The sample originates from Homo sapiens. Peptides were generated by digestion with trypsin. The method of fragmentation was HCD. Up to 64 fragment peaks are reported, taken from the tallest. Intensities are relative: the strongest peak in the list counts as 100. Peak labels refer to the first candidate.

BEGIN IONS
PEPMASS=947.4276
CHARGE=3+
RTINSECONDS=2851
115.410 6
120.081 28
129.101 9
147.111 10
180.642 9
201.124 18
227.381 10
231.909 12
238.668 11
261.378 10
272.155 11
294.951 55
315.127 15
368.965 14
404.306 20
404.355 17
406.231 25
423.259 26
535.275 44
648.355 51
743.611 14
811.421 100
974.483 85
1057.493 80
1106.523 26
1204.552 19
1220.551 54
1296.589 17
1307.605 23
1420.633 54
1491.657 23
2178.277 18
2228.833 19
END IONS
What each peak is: {"immonium F": 120.081, "y1-H2O": 129.101, "y1": 147.111, "a2": 201.124, "internal AQD": 315.127, "y4": 406.231, "y5": 535.275, "y6": 648.355, "y7": 811.421, "y8": 974.483, "b9": 1057.493, "b10": 1204.552, "y10": 1220.551, "b12": 1420.633, "b13": 1491.657}
Top hit: EVSQQRAEEFSEAQDMYYLETSAK picked at isotope +1
Confidence: very likely, 90%
Mods: none
Bonds covered: 11 of 23
Protein match: Ras-related protein Rab-30 (RAB30, Q15771)
Position in protein: 131-154
Organism: Homo sapiens
Precursor neutral mass: 2839.261 Da (M+1 peak)
Residues whose order the peaks leave open: E1-E9, S11-E12, D15-M16, T21-A23